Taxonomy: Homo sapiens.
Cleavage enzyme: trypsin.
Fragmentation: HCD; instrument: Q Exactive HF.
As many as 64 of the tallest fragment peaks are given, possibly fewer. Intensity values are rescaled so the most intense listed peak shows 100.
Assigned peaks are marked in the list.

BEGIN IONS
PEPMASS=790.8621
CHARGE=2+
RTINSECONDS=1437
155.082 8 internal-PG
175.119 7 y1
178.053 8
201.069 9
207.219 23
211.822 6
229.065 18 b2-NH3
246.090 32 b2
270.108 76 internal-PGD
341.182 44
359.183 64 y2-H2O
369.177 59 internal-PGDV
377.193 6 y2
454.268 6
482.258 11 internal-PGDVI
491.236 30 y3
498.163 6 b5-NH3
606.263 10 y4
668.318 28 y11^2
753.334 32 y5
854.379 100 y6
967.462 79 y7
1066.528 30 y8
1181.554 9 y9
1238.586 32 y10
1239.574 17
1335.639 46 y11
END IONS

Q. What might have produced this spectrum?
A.
1. MNPGDVITFDNW[Oxidation]R (confidence 90%)

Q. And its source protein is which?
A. Gamma-butyrobetaine dioxygenase (BBOX1, O75936), residues 332 to 344.

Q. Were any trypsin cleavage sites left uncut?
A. Missed sites: 0.